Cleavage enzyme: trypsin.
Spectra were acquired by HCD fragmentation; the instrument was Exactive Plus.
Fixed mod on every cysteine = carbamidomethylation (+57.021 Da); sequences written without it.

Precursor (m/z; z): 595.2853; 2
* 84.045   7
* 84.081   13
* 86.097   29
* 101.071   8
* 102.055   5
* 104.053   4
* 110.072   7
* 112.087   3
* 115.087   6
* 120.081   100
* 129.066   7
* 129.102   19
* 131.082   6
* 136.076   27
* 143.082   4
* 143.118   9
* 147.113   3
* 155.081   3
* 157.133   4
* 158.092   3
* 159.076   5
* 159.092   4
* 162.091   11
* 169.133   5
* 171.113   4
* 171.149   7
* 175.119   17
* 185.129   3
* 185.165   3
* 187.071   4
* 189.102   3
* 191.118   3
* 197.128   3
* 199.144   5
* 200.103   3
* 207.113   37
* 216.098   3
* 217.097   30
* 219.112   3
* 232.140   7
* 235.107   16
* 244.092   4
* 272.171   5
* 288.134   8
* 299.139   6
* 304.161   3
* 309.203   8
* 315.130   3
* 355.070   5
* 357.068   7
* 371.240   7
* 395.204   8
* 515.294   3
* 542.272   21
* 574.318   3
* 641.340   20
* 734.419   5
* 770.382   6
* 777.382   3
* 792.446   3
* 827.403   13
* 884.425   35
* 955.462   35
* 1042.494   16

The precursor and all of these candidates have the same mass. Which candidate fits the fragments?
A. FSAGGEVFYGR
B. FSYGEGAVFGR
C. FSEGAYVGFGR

Option: A; peptide: FSAGGEVFYGR. How many b and y ions match? 11 for A, 5 for B and 5 for C.

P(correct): 99%
Fragment ions:
- Imm-E-H2O, 84.045
- internal AG-CO, 101.071
- Imm-E, 102.055
- Imm-R-NH3, 112.087
- Imm-F, 120.081
- internal AG, 129.066
- internal SA-CO, 131.082
- Imm-Y, 136.076
- y1-NH3+, 158.092
- internal SA, 159.076
- y1+, 175.119
- internal GE, 187.071
- a2+, 207.113
- internal SAG, 216.098
- b2-H2O+, 217.097
- y2+, 232.140
- b2+, 235.107
- internal GGE, 244.092
- b3-H2O+, 288.134
- internal AGGE, 315.130
- y3+, 395.204
- y4+, 542.272
- y5+, 641.340
- y6+, 770.382
- y7+, 827.403
- y8+, 884.425
- y9+, 955.462
- y10+, 1042.494